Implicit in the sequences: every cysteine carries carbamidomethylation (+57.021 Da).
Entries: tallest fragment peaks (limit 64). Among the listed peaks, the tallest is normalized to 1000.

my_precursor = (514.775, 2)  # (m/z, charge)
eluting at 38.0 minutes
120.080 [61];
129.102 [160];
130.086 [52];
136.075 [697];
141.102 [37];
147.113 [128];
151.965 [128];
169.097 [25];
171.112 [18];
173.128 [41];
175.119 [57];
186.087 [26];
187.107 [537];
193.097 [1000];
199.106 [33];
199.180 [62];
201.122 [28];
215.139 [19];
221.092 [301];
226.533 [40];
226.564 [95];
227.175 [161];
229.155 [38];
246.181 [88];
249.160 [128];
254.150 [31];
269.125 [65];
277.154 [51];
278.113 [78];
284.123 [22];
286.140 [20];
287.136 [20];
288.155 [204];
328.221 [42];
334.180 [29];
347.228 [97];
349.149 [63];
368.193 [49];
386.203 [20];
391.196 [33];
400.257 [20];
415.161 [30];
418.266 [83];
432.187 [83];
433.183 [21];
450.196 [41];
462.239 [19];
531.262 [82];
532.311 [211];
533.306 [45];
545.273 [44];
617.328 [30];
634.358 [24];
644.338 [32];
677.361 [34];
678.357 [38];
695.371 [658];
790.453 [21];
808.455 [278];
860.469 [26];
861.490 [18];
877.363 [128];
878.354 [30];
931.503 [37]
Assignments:
m/z 147.113: y1
m/z 246.181: y2
m/z 347.228: y3
m/z 418.266: y4
m/z 532.311: y5
m/z 695.371: y6
m/z 808.455: y7
m/z 221.092: b2
m/z 334.180: b3
m/z 129.102: y1-H2O
m/z 130.086: y1-NH3
m/z 229.155: y2-NH3
m/z 400.257: y4-H2O
m/z 201.122: y4-NH3^2+
m/z 677.361: y6-H2O
m/z 193.097: a2
m/z 186.087: int NA
m/z 249.160: int YI-CO
m/z 269.125: int NAT-H2O
m/z 277.154: int YI
m/z 278.113: int YN
m/z 287.136: int NAT
m/z 349.149: int YNA
m/z 386.203: int NATV
m/z 391.196: int IYN
m/z 450.196: int YNAT
m/z 136.075: immonium Y
Hits:
1. GYIYNATVK (prob. 99%)
Formula: C48H73N11O14; Intensity explained: 65%; Bonds covered: 7 of 8; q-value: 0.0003; Protein match: GLUG domain-containing protein (CBS1_07545, A0ABX5QT97); Taxon: Fervidobacterium changbaicum; Residues whose order the peaks leave open: G1-Y2

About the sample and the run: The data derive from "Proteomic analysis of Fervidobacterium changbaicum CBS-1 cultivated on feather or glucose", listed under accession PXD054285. Derived from Fervidobacterium changbaicum. Sample details: strain: CBS-1; genome: CP026721. Proteolysis: trypsin. The instrument was Orbitrap Exploris 480.